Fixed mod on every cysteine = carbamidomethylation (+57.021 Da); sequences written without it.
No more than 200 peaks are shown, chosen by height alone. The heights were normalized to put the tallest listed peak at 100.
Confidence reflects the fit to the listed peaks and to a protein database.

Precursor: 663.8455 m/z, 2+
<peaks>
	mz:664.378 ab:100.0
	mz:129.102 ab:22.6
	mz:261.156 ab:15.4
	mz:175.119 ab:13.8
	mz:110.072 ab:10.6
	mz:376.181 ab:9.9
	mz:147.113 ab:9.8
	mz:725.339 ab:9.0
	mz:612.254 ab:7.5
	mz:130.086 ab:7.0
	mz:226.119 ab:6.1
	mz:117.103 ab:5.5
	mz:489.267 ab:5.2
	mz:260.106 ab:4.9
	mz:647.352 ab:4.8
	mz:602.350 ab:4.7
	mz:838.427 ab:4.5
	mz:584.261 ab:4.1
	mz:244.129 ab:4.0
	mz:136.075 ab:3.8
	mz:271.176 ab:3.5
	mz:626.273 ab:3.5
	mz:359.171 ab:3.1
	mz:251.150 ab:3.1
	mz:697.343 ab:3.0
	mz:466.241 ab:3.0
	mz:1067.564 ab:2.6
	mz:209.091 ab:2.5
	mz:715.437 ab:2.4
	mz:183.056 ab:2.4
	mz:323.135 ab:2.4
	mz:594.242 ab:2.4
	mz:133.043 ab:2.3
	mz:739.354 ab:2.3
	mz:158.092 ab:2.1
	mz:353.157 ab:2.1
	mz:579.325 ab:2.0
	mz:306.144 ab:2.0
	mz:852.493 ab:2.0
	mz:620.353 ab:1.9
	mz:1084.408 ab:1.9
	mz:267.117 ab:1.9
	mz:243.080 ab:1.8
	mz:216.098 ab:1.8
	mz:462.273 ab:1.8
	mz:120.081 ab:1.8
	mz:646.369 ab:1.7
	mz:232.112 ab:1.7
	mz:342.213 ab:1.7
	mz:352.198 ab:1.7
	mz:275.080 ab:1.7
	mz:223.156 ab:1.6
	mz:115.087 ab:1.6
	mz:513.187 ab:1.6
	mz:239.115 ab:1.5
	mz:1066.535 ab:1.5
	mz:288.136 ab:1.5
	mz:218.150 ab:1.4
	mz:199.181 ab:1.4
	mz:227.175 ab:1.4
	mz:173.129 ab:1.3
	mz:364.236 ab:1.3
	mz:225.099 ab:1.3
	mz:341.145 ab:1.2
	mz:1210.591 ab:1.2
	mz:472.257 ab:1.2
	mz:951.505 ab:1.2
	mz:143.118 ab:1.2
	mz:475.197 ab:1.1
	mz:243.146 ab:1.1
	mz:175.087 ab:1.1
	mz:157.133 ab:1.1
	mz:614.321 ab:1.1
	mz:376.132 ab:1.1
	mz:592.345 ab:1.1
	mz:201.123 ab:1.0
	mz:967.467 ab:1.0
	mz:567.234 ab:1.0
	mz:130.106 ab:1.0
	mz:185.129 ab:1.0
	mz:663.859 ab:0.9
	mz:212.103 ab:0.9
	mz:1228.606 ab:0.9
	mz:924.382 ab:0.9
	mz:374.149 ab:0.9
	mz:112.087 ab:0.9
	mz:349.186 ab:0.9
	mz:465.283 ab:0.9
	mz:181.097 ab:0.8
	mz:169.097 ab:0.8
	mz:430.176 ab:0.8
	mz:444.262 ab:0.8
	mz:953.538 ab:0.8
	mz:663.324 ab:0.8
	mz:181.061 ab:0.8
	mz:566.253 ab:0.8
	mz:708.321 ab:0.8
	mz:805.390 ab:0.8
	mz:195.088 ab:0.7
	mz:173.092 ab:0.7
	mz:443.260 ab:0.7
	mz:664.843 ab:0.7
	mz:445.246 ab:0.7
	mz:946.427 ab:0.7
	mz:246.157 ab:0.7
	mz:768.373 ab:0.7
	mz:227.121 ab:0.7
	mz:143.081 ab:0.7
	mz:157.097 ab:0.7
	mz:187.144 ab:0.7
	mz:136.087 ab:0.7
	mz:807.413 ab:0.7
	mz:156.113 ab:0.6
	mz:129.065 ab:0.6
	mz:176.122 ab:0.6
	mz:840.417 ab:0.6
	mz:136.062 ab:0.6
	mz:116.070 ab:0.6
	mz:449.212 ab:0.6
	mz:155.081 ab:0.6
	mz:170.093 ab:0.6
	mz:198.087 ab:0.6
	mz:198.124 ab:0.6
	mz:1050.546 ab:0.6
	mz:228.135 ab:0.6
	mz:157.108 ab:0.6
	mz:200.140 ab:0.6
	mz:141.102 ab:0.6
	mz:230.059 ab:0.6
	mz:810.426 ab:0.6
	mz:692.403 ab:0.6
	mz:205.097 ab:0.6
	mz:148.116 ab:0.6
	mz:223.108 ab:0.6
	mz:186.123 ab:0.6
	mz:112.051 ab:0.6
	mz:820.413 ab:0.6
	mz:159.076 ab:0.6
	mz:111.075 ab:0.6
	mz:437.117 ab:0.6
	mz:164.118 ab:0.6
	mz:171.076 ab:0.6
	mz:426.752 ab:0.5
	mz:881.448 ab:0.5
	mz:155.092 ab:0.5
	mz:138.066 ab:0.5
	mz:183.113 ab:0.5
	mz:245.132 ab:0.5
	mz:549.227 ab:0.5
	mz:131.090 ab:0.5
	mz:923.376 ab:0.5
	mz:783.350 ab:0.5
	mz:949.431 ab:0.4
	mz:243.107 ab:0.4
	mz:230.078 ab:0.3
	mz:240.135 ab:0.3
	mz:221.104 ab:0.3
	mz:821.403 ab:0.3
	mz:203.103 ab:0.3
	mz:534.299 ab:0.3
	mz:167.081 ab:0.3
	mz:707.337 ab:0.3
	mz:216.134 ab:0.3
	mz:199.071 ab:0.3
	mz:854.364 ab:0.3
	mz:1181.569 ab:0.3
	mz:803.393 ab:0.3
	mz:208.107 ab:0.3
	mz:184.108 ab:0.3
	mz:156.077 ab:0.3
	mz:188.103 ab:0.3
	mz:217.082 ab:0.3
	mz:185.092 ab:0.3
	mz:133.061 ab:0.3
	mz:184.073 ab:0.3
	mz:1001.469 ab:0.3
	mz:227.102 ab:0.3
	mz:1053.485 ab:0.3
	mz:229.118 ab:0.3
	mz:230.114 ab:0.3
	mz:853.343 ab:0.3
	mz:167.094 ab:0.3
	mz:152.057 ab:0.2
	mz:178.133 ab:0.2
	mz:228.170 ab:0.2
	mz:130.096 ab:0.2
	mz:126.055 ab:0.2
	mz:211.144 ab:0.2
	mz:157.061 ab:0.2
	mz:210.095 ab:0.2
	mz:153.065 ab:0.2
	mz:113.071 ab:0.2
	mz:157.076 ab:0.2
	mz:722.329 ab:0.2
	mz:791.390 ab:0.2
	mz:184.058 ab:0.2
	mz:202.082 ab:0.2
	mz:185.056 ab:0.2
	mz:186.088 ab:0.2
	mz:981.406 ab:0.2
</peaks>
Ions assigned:
- y1 +K, 147.113
- y2 +N, 261.156
- y3 +D, 376.181
- y4 +I, 489.267
- y5 +I, 602.350
- y6 +I, 715.437
- y7 +H, 852.493
- y7++, 426.752
- y8 +T, 953.538
- y9++ +N, 534.299
- b2 +VC, 260.106
- b3 +N, 374.149
- b4 +T, 475.197
- b5 +H, 612.254
- b6 +I, 725.339
- b7 +I, 838.427
- b8 +I, 951.505
- b9 +D, 1066.535
- y1-H2O, 129.102
- y1-NH3, 130.086
- y2-H2O, 243.146
- y2-NH3, 244.129
- y10-NH3, 1210.591
- b5-H2O, 594.242
- b7-H2O, 820.413
- b7-NH3, 821.403
- a2, 232.112
- a5, 584.261
- a6, 697.343
- a7, 810.426
- int(NT-CO), 188.103
- int(NT-H2O), 198.087
- int(II-CO), 199.181
- int(ID-CO), 201.123
- int(DN-CO), 202.082
- int(NT), 216.098
- int(TH-H2O), 221.104
- int(HI-CO), 223.156
- int(II), 227.175
- int(ID), 229.118
- int(DN), 230.078
- int(TH), 239.115
- int(HI), 251.150
- int(CN), 275.080
- int(THI), 352.198
- int(NTH), 353.157
- int(HII), 364.236
- int(THII), 465.283
- int(NTHI), 466.241
- int(CNTH), 513.187
- H immonium, 110.072
- C(cam) immonium, 133.043
- H immonium M+1, 111.075
- y1-H2O M+1, 130.106
- y1-NH3 M+1, 131.090
- y1 M+1, 148.116
- y2-NH3 M+1, 245.132
Best hit: VCNTHIIIDNK, firm, 99%
PTMs: only the fixed ones
Chemical formula: C56H95N17O18S
Calculated mass: 1325.6762 Da
Error: +0.2 ppm
Bond coverage: 9 of 10

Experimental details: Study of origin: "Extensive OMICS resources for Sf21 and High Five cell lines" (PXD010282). Species in the dataset: Spodoptera frugiperda and Trichoplusia ni. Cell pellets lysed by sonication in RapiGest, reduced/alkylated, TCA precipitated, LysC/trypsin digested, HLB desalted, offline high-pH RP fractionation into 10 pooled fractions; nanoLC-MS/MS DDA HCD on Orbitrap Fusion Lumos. Proteolysis was carried out with trypsin. Fragment m/z values are singly charged equivalents where a charge could be assigned, and as recorded otherwise.